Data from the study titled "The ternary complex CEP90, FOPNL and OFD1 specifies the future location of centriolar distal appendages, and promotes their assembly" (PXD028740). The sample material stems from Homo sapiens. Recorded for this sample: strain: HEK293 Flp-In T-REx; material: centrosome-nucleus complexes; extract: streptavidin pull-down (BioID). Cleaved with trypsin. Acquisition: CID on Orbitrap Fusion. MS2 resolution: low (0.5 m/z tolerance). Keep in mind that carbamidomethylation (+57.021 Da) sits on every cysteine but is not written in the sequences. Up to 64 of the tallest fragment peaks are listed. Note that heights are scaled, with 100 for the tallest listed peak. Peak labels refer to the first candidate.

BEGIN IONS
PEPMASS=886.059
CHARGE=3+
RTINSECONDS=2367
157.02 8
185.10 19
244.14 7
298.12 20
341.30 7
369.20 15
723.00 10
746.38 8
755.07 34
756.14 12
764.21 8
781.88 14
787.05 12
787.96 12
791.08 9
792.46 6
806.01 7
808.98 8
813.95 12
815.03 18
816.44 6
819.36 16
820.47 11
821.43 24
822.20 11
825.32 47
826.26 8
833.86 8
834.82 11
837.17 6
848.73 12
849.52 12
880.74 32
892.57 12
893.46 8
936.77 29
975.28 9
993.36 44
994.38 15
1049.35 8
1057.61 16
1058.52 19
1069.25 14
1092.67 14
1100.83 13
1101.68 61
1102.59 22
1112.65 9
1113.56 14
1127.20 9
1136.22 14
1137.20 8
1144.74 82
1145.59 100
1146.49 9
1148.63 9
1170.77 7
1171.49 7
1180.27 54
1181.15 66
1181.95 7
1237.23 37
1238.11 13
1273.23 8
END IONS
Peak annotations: y2 at 244.14, y8 at 993.36, y12^2 at 755.07, y15^2 at 892.57, y18^2 at 1057.61, y19^2 at 1100.83, y20^2 at 1144.74, y21^2 at 1180.27, y21^3 at 787.05, b2 at 185.10, b3 at 298.12, b4 at 369.20, b12 at 1148.63, y21-H2O^2 at 1170.77, a2 at 157.02, a4 at 341.30, y14^2 or y23^3 at 848.73, y8 13C at 994.38
Rank 1: LALASSENSSSTPEECEEM[+15.9949]SEKPK
Estimated probability: 90%
Molecular formula: C106H174N28O47S2
Theoretical neutral mass: 2655.1528 Da
Explained intensity: 32%
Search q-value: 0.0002
Source protein: Nucleolar protein 56 (NOP56, O00567)
Residues: 457-480
Measured neutral mass: 2655.155 Da
Specificity: one end was not made by the enzyme
Residues whose order the peaks leave open: L1-A2, E7-S9, S10-T12, P13-C16, E17-K22, P23-K24